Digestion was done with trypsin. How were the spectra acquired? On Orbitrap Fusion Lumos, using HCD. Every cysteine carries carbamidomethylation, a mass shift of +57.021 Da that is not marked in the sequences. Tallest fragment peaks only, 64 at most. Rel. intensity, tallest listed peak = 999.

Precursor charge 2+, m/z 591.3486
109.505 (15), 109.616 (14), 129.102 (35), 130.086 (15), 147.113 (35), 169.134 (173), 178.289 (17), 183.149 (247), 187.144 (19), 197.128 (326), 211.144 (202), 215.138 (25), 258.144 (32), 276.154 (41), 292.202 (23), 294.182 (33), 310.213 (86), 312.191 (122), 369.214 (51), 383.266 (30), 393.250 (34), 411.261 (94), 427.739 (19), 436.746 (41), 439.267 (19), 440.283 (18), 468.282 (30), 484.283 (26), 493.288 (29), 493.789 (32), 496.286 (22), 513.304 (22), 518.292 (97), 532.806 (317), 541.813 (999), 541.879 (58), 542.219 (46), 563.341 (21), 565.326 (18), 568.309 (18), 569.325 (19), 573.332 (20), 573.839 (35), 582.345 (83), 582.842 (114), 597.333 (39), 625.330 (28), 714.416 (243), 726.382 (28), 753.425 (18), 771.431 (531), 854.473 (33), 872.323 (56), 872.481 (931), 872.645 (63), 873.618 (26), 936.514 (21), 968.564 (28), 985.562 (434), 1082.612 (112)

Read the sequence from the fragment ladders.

The precursor's neutral mass is 1180.683 Da, given m/z 591.3486 and charge 2+.

y series, read from the C-terminus, beginning at water plus a proton (19.018):
y1 147.113: +128.095 = K
y2 276.154: +129.041 = E
y ion 518.292: +242.138 = a gap that could be E + L/I, or K + N
y ion 714.416: +196.124 = a gap that could be P + V
y ion 771.431: +57.015 = G
y ion 872.481: +101.050 = T
y ion 985.562: +113.081 = L/I
y ion 1082.612: +97.050 = P
Gap from the last y ion to MH+: 99.08 = V

The b ions, taken from the N-terminus, build up from a proton (1.007):
b2 197.128: +196.121 = a gap that could be P + V
b3 310.213: +113.085 = L/I
b4 411.261: +101.048 = T
b5 468.282: +57.021 = G
b6 565.326: +97.044 = P

The complement of y 518.292 lies 99.08 from b 565.326: V

Result: VPLTGPV[242.138]EK, incomplete where a mass is shown. L stands for leucine or isoleucine, which have the same mass.

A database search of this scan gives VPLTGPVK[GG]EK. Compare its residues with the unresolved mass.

Gap 242.138 -> K[GG] (242.138)
Total: 1180.682 Da calculated, 1180.683 Da from the precursor.

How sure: 99%
Marked peaks:
- 541.813: y9 2+
- 872.481: y7
- 771.431: y6
- 985.562: y8
- 197.128: b2
- 532.806: y9-H2O 2+
- 183.149: internal PL-CO
- 714.416: y5
- 211.144: internal PL
- 169.134: a2
- 312.191: internal PLT
- 582.842: parent-NH3 2+
- 1082.612: y9
- 518.292: y3
- 411.261: b4
- 310.213: b3
- 582.345: parent-H2O 2+
- 369.214: internal PLTG
- 436.746: y7 2+
- 276.154: y2
- 129.102: y1-H2O
- 147.113: y1
- 393.250: b4-H2O
- 854.473: y7-H2O
- 294.182: internal PLT-H2O
- 258.144: y2-H2O
- 493.789: y8 2+ 13C
- 468.282: b5
- 383.266: a4
- 493.288: y8 2+
- 484.283: y8-H2O 2+
- 215.138: internal LT
- 292.202: b3-H2O
- 496.286: internal GPVK[GG]
- 187.144: internal LT-CO
- 427.739: y7-H2O 2+
- 439.267: internal PVK[GG]
- 440.283: a5
- 753.425: y6-H2O
- 565.326: b6
- 568.309: internal PVK[GG]E
- 130.086: y1-NH3